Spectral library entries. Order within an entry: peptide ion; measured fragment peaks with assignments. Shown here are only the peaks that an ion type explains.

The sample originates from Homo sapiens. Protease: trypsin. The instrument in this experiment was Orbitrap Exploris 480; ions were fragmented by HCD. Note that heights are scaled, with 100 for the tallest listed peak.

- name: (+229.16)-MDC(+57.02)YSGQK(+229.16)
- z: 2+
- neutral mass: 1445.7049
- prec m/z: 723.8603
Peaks
230.170	100 "whole tag"
333.216	12 "a1"
361.210	16 "b1"
376.276	28 "y1"
476.238	50 "b2"
487.307	3 "y2-NH3"
504.336	8 "y2"
561.355	24 "y3"
608.272	11 "a3"
636.267	23 "b3"
648.387	27 "y4"
714.860	7 "parent-H2O^2+"
715.353	10 "parent-NH3^2+"
771.331	14 "a4"
799.335	16 "b4"
811.453	12 "y5"
886.362	14 "b5"
943.379	12 "b6"
971.480	27 "y6"
1069.480	3 "y7-NH3"
1071.444	15 "b7"
1086.507	19 "y7"
$$$$
Est. probability: 99%

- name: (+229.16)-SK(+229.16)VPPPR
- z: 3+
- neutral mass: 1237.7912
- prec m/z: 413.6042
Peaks
112.087	4 "imm R-NH3"
175.119	22 "y1"
230.171	18 "whole tag"
233.643	2 "y4^2+"
255.145	5 "y2-NH3"
272.170	4 "y2"
317.203	3 "b1"
337.733	31 "b2^2+"
352.197	8 "y3-NH3"
369.225	7 "y3"
387.267	100 "b3^2+"
435.792	6 "b4^2+"
449.253	10 "y4-NH3"
461.805	4 "y6^2+"
466.275	29 "y4"
565.340	5 "y5"
$$$$
Est. probability: 99%

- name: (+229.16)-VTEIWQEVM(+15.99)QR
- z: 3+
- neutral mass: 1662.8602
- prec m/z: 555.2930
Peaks
159.092	92 "imm W"
175.119	13 "y1"
230.170	49 "whole tag"
286.151	6 "y2-NH3"
301.244	4 "a1"
303.175	4 "y2"
329.238	12 "b1"
344.179	4 "TEI internal"
386.214	5 "y3-CH4SO"
430.290	12 "b2"
450.211	6 "y3"
485.282	17 "y4-CH4SO"
531.336	17 "a3"
541.317	6 "b3-H2O"
549.280	11 "y4"
559.328	100 "b3"
614.326	28 "y5-CH4SO"
644.421	12 "a4"
672.415	50 "b4"
678.325	14 "y5"
742.385	22 "y6-CH4SO"
789.357	8 "y6-NH3"
806.386	6 "y6"
858.491	5 "b5"
928.460	5 "y7-CH4SO"
$$$$
Est. probability: 99%

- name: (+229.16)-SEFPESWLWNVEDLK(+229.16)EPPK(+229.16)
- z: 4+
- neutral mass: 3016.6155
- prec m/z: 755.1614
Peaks
120.081	9 "imm F"
159.092	100 "imm W"
227.103	4 "PE internal"
230.170	31 "whole tag"
246.124	3 "SW-CO internal"
272.176	5 "WL-CO internal"
274.119	3 "SW internal"
285.694	6 "y3^2+"
300.171	3 "WL internal"
301.130	6 "WN internal"
376.276	26 "y1"
446.245	13 "b2"
473.328	20 "y2"
528.846	9 "y5^2+"
565.314	5 "a3"
570.382	52 "y3"
585.386	21 "y6^2+"
593.312	40 "b3"
600.392	6 "LK(+229.16)E internal"
642.900	11 "y7^2+"
681.413	6 "y4-H2O"
698.412	3 "y8-H2O^2+"
699.426	10 "y4"
707.421	22 "y8^2+"
756.956	15 "y9^2+"
791.412	4 "a5"
805.470	7 "y10-NH3^2+"
813.977	22 "y10^2+"
819.411	25 "b5"
888.430	26 "b6-H2O"
898.505	4 "y11-NH3^2+"
906.440	37 "b6"
907.020	17 "y11^2+"
1064.523	9 "a7"
1074.511	7 "b7-H2O"
1092.517	19 "b7"
1205.600	13 "b8"
$$$$
Est. probability: 99%

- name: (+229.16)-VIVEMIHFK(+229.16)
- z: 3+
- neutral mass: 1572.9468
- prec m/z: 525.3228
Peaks
110.071	100 "imm H"
120.080	6 "imm F"
230.170	33 "whole tag"
257.139	7 "HF-CO internal"
285.137	6 "HF internal"
301.244	5 "a1"
329.239	14 "b1"
330.705	13 "y3^2+"
376.276	53 "y1"
442.321	24 "b2"
513.397	4 "a3"
523.344	67 "y2"
541.394	24 "b3"
660.400	26 "y3"
670.431	60 "b4"
773.481	4 "y4"
801.477	18 "b5"
$$$$
Est. probability: 99%